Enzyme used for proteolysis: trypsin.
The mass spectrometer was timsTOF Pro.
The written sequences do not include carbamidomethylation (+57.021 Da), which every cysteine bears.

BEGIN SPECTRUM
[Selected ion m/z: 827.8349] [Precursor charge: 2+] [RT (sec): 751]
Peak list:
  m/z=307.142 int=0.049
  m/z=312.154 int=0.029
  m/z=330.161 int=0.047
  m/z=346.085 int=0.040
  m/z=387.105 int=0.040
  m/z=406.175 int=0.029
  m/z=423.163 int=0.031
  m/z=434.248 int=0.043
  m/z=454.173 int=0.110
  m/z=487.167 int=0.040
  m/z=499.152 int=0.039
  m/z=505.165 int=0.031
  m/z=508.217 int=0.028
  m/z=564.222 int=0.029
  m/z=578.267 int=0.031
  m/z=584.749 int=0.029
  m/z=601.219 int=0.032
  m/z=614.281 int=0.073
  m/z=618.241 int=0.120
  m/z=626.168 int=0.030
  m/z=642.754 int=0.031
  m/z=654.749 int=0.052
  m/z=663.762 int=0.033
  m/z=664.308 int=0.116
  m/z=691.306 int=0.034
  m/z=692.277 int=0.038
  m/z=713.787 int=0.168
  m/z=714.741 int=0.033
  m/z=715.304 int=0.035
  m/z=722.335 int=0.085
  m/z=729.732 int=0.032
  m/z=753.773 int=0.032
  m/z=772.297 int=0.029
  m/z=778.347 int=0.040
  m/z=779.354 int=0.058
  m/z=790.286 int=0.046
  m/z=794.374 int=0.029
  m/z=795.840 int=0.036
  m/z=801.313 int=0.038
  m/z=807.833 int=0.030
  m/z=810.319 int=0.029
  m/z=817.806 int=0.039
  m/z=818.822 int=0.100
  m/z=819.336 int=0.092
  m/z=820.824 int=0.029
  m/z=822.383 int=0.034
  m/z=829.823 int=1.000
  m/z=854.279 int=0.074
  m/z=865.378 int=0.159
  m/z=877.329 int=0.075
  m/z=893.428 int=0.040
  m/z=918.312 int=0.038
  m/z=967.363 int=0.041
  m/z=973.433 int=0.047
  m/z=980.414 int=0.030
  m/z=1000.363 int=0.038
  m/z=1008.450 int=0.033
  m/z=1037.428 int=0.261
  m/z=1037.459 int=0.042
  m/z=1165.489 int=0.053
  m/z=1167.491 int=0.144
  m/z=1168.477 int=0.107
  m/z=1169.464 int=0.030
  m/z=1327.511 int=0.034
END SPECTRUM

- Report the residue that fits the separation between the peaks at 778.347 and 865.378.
  The residue mass of serine (S) is 87.032, which matches the gap of 87.031.

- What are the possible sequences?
  IDTCQGDSGGPLM[Oxidation]CK (0.99)

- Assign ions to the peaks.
  y(2) = 307.142, b(3)-H2O = 312.154, b(3) = 330.161, y(3) = 454.173, internal-DTCQ = 505.165, b(5)-NH3 = 601.219, b(5) = 618.241, y(12)-NH3^2+ = 654.749, y(5) = 664.308, y(13)^2+ = 713.787, b(7)-H2O = 772.297, y(7) = 778.347, b(7) = 790.286, precursor-CH4SO^2+ = 795.840, precursor-H2O^2+ = 818.822, precursor-NH3^2+ = 819.336, y(8) = 865.378, b(8) = 877.329, y(10)-CH4SO = 973.433, y(9) = 980.414, y(10) = 1037.428, y(11) = 1165.489